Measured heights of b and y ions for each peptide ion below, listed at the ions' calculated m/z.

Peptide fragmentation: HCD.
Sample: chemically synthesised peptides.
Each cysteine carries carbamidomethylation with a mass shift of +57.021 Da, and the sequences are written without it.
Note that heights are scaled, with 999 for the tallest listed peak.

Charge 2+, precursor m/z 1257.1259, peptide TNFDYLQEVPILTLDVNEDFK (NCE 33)
147.113	53	y1
216.098	300	b2
294.181	156	y2
363.166	71	b3
409.208	74	y3
478.193	240	b4
538.251	81	y4
641.257	114	b5
652.294	290	y5
751.362	239	y6
754.341	129	b6
866.389	211	y7
882.399	41	b7
979.473	150	y8
1011.442	78	b8
1080.521	235	y9
1193.605	225	y10
1403.742	999	y12
1502.810	136	y13
1631.853	85	y14
1759.911	32	y15

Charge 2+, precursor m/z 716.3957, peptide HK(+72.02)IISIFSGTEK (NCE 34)
147.113	185	y1
276.155	78	y2
338.182	999	b2
377.203	53	y3
434.225	164	y4
451.266	235	b3
456.271	21	b7²⁺
521.257	239	y5
564.350	107	b4
651.382	79	b5
668.325	265	y6
764.466	110	b6
781.409	85	y7
868.441	299	y8
911.535	59	b7
981.525	385	y9
998.567	24	b8
1055.588	26	b9
1094.609	632	y10
1156.636	18	b10
1294.725	253	y11

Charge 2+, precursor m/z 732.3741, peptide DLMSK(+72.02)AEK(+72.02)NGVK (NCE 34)
147.113	383	y1
229.118	999	b2
246.181	164	y2
303.203	455	y3
360.159	183	b3
447.191	42	b4
647.307	98	b5
718.344	161	b6

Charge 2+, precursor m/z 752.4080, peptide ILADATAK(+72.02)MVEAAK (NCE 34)
147.113	168	y1
218.150	146	y2
227.175	999	b2
289.187	278	y3
298.213	118	b3
413.239	102	b4
418.230	454	y4
424.731	18	y7²⁺
460.250	15	y8²⁺
484.277	21	b5
510.773	23	y9²⁺
517.298	350	y5
546.292	14	y10²⁺
585.324	18	b6
639.324	13	y12²⁺
648.339	505	y6
656.361	27	b7
848.455	510	y7
919.492	564	y8
1020.539	556	y9
1091.577	339	y10
1206.604	480	y11
1277.641	922	y12
1390.725	104	y13

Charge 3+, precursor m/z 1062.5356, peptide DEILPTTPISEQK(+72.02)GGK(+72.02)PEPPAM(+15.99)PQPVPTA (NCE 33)
191.103	183	y2
245.077	539	b2
288.155	999	y3
358.161	459	b3
387.224	27	y4
471.245	64	b4
484.277	100	y5
568.298	33	b5
709.388	100	y7
1121.566	230	y11
1347.661	82	y13